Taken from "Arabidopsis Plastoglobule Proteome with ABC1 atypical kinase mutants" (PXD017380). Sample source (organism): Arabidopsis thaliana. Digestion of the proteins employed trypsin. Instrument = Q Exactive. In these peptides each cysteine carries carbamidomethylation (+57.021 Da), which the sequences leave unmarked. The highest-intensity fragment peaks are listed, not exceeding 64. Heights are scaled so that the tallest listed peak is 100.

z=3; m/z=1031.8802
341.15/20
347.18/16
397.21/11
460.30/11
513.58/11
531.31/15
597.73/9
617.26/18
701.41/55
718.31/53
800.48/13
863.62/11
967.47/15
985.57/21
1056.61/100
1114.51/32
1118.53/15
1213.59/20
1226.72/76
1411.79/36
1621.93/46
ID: PENFETPGIEVTTGPLGQGIANAVGLALAEK (90%)
Molecular formula: C137H221N35O46 | Matched intensity: 85% | Backbone bonds with an ion: 12 of 30
Annotation:
397.21  PGIE internal
531.31  y5+
617.26  b5+
701.41  y7+
718.31  b6+
800.48  y8+
967.47  b9-H2O+
985.57  y10+
1056.61  y11+
1114.51  b10+
1213.59  b11+
1226.72  y13+
1411.79  y15+
1621.93  y17+